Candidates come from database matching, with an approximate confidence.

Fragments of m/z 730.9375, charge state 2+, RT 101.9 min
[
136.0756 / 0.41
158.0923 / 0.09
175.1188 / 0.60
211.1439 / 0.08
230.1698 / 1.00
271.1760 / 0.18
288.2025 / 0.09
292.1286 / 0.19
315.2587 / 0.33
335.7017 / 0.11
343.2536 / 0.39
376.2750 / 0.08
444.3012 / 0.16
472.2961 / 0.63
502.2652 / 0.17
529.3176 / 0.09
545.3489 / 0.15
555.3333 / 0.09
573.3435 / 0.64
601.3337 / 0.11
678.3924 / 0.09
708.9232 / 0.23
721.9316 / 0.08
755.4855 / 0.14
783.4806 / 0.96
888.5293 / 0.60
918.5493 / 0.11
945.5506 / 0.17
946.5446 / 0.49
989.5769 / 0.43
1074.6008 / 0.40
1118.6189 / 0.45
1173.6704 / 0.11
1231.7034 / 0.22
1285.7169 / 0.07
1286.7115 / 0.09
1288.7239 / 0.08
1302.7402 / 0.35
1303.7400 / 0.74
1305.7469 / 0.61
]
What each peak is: 175.1188 -> y1 +R | 288.2025 -> y2 +L | 678.3924 -> y5 +YQV | 888.5293 -> y7 +PL | 989.5769 -> y8 +T | 1118.6189 -> y9 +E | 343.2536 -> b1 +[TMT6plex]-L | 472.2961 -> b2 +E | 573.3435 -> b3 +T | 783.4806 -> b5 +PL | 946.5446 -> b6 +Y | 1074.6008 -> b7 +Q | 1173.6704 -> b8 +V | 158.0923 -> y1-17 | 271.1760 -> y2-17 | 555.3333 -> b3-18 | 315.2587 -> a1 | 444.3012 -> a2 | 545.3489 -> a3 | 755.4855 -> a5 | 918.5493 -> a6 | 721.9316 -> precursor-18(2+) | 211.1439 -> internal-PL | 292.1286 -> internal-YQ | 502.2652 -> internal-PLYQ | 601.3337 -> internal-PLYQV | 136.0756 -> imm Y | 230.1698 -> tag ion
Ranking:
- [TMT6plex]-LETPLYQVLR | almost certain, 99%
Explained intensity: 76%
Bond coverage: 8 of 9
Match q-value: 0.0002
Order taken from the database: P4-L5

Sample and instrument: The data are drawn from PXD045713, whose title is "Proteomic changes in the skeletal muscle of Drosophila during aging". The biological source of the sample is Drosophila melanogaster. Experimental condition: run type: fraction series; strain: w1118; material: thorax (skeletal muscle), male; mixed conditions: age 1 week and 8 weeks; fraction: 2. Cleaved with trypsin. The spectra come from Orbitrap Fusion, and fragmentation was by HCD.